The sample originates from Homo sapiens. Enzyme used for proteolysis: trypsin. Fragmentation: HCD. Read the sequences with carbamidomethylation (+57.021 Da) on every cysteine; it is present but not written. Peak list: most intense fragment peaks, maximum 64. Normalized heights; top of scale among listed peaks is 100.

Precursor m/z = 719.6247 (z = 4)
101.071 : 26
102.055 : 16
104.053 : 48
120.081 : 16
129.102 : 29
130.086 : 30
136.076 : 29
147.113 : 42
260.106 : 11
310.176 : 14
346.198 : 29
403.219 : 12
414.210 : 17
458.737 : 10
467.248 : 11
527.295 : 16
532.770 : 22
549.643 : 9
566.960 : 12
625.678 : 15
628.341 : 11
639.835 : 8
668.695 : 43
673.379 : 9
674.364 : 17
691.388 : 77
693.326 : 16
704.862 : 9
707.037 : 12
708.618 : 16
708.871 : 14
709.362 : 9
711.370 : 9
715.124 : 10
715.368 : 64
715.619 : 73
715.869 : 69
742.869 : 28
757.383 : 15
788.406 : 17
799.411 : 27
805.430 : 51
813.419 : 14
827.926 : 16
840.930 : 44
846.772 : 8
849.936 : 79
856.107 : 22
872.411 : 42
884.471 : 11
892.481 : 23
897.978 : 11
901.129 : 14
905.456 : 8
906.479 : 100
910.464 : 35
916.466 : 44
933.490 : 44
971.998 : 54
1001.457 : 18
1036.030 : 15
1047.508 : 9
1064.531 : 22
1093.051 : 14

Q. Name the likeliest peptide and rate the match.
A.
1) RAGELTEDEVERVITIMQNPRQYK: 99%

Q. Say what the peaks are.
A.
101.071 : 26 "immonium Q"
102.055 : 16 "immonium E"
104.053 : 48 "immonium M"
120.081 : 16 "?"
129.102 : 29 "y1-H2O"
130.086 : 30 "y1-NH3"
136.076 : 29 "immonium Y"
147.113 : 42 "y1"
260.106 : 11 "internal MQ"
310.176 : 14 "y2"
346.198 : 29 "y5^2"
403.219 : 12 "y6^2"
414.210 : 17 "b4"
458.737 : 10 "y7-NH3^2"
467.248 : 11 "y7^2"
527.295 : 16 "b5"
532.770 : 22 "y8^2"
549.643 : 9 "y13^3"
566.960 : 12 "b15^3"
625.678 : 15 "y15^3"
628.341 : 11 "b6"
639.835 : 8 "y10^2"
668.695 : 43 "y16^3"
673.379 : 9 "?"
674.364 : 17 "y5-NH3"
691.388 : 77 "y5"
693.326 : 16 "?"
704.862 : 9 "?"
707.037 : 12 "y17^3"
708.618 : 16 "?"
708.871 : 14 "?"
709.362 : 9 "?"
711.370 : 9 "?"
715.124 : 10 "p-H2O^4"
715.368 : 64 "p-NH3^4"
715.619 : 73 "p-NH3^4 isotope"
715.869 : 69 "p-NH3^4 2nd isotope"
742.869 : 28 "b13^2"
757.383 : 15 "b7"
788.406 : 17 "y6-NH3"
799.411 : 27 "b14^2"
805.430 : 51 "y6"
813.419 : 14 "b21^3"
827.926 : 16 "?"
840.930 : 44 "b15-H2O^2"
846.772 : 8 "?"
849.936 : 79 "b15^2"
856.107 : 22 "b22^3"
872.411 : 42 "b8"
884.471 : 11 "?"
892.481 : 23 "?"
897.978 : 11 "?"
901.129 : 14 "?"
905.456 : 8 "?"
906.479 : 100 "b16^2"
910.464 : 35 "b23^3"
916.466 : 44 "y7-NH3"
933.490 : 44 "y7"
971.998 : 54 "b17^2"
1001.457 : 18 "b9"
1036.030 : 15 "b18^2"
1047.508 : 9 "y8-NH3"
1064.531 : 22 "y8"
1093.051 : 14 "b19^2"

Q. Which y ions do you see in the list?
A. y1, y2, y5, y6, y7, y8, y10, y13, y15, y16 and y17.

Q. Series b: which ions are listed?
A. b4, b5, b6, b7, b8, b9, b13, b14, b15, b16, b17, b18, b19, b21, b22 and b23.

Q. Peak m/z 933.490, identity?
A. The peak at m/z 933.490 is assigned to y7, which represents the last 7 residues (QNPRQYK), charge 1+.

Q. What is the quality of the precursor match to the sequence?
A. The calculated m/z comes out at 719.6237, for an error of +1.4 ppm.